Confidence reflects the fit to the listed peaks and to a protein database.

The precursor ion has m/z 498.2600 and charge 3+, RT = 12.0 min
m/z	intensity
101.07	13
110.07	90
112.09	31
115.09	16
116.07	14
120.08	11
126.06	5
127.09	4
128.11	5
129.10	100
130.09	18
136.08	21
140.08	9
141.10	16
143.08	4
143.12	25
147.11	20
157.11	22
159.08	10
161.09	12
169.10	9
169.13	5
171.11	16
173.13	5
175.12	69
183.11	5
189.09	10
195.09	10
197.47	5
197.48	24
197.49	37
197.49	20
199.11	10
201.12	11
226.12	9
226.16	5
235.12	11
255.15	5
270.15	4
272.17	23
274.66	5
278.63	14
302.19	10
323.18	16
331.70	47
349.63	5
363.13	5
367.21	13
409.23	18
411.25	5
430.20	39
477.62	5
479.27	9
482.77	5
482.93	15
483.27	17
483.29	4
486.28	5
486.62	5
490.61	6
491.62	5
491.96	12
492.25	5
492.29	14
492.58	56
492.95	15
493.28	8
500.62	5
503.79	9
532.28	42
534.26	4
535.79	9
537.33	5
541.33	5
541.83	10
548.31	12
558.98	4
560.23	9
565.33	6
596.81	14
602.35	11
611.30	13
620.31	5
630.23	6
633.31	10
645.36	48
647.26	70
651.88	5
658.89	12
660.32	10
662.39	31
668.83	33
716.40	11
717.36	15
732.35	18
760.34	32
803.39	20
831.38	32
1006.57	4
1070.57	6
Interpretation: RASDC(+57.02)GLAPHRPR
Reliability: 99%
Modified residues: carbamidomethylation on C5
Molecular formula: C60H101N25O18S
Precursor mass error: +7.0 ppm
Explained intensity: 56%
Bond coverage: 9 of 12
Source protein: SH2 domain-containing protein 5 (SH2D5, Q6ZV89)
Location: 10-22
Organism: Homo sapiens
Identified fragments: imm. H (110.07) | imm. R-17 (112.09) | int AP-28 (141.10) | int GL-28 (143.12) | y1-18 (157.11) | int AS (159.08) | int AP (169.10) | int GL (171.11) | y1 (175.12) | int PH (235.12) | y2-17 (255.15) | y2 (272.17) | y4-17^2 (274.66) | y5-17^2 (323.18) | y5^2 (331.70) | y6^2 (367.21) | y3-17 (411.25) | b4 (430.20) | parent-18^3 (492.25) | parent-17^3 (492.58) | y9^2 (532.28) | y4-17 (548.31) | y4 (565.33) | b11^2 (611.30) | b6-17 (630.23) | y11^2 (633.31) | y5-17 (645.36) | b6 (647.26) | y12-17^2 (660.32) | y5 (662.39) | y12^2 (668.83) | y6-17 (716.40) | a7 (732.35) | b7 (760.34) | a8 (803.39) | b8 (831.38)

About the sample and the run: The sample was obtained from Homo sapiens. The sample: strain: HEK293; material: cells; fraction: 04. The digestion used trypsin. MS2 fragmentation method: HCD.